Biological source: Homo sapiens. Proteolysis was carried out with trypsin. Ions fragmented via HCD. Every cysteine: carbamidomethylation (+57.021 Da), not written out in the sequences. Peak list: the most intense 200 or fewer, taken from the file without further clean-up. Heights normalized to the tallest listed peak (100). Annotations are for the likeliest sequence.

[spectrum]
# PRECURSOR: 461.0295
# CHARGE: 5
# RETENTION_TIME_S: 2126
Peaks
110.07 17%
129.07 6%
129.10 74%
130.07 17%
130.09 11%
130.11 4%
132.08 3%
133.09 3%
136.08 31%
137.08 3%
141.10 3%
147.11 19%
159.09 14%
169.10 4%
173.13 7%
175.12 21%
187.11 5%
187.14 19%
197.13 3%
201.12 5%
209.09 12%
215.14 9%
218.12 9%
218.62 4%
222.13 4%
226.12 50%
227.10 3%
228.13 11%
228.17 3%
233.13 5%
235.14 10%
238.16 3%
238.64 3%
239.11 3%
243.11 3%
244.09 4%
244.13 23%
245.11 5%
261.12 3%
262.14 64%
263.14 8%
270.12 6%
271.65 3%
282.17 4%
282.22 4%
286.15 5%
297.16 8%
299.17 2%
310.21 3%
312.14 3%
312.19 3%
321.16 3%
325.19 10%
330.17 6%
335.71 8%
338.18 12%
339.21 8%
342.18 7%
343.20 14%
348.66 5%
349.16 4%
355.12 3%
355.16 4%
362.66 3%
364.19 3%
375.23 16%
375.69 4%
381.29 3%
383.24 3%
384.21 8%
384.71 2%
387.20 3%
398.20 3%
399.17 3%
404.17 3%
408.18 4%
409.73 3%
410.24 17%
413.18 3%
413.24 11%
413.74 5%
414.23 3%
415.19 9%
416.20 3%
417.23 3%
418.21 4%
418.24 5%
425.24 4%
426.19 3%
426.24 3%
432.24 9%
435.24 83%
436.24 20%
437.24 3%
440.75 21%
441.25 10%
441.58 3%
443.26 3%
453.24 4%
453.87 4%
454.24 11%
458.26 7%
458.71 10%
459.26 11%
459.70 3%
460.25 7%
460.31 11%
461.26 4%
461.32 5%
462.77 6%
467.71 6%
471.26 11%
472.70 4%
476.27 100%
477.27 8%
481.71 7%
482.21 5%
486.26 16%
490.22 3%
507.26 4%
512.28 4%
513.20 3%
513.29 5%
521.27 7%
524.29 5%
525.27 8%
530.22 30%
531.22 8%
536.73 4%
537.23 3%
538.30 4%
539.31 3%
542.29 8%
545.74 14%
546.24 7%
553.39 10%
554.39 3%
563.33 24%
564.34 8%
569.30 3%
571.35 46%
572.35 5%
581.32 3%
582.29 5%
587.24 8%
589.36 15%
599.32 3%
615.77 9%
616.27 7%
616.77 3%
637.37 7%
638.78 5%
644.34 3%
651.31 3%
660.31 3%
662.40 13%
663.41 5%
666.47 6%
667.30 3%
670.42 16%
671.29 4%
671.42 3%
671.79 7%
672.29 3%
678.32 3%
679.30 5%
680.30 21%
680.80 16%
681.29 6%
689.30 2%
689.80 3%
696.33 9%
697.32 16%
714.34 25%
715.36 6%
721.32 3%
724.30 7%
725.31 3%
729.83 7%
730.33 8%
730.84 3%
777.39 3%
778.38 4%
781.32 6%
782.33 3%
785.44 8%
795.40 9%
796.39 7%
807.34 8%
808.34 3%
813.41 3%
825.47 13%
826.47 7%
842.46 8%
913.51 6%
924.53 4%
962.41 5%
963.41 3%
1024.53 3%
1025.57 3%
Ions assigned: Imm-H at 110.07, Imm-Y at 136.08, Imm-Y iso1 at 137.08, Imm-W at 159.09, y1 at 175.12, y3^2 at 218.12, y3^2 iso1 at 218.62, y4^2 at 282.17, b2 at 286.15, y2-NH3 at 321.16, y2 at 338.18, b6^2 at 362.66, int(TVY) at 364.19, a3 at 387.20, b7-H2O^2 at 404.17, b7^2 at 413.18, y6^2 at 413.24, y6^2 iso1 at 413.74, y6^2 iso2 at 414.23, b3 at 415.19, b3 iso1 at 416.20, y3-H2O at 417.23, y3-NH3 at 418.21, y3 at 435.24, y3 iso1 at 436.24, y3 iso2 at 437.24, y7^2 at 462.77, b8-H2O^2 at 472.70, b8^2 at 481.71, b8^2 iso1 at 482.21, y8^2 at 513.29, b4 at 530.22, b4 iso1 at 531.22, b9-H2O^2 at 536.73, b9-NH3^2 at 537.23, b9^2 at 545.74, b9^2 iso1 at 546.24, y4 at 563.33, y4 iso1 at 564.34, b5 at 587.24, b10^2 at 638.78, y5 at 662.40, y5 iso1 at 663.41, b11-H2O^2 at 680.30, b11-H2O^2 iso1 at 680.80, b11-H2O^2 iso2 at 681.29, b11^2 at 689.30, b11^2 iso1 at 689.80, b6 at 724.30, b6 iso1 at 725.31, b12-H2O^2 at 729.83, b12-H2O^2 iso1 at 730.33, b12-H2O^2 iso2 at 730.84, b7-H2O at 807.34, b7-H2O iso1 at 808.34, y7 at 924.53, b8 at 962.41, b8 iso1 at 963.41
Likeliest peptide: REEDGHTHQWTVYVKPYR
Conf.: 99%
PTMs: none; Elemental formula: C103H149N31O30; Theoretical neutral mass: 2300.1087 Da; Error: +1.1 ppm; Cleavages seen: 16 of 17; Precursor neutral mass: 2300.111 Da; Order not shown by the fragments: R1-E2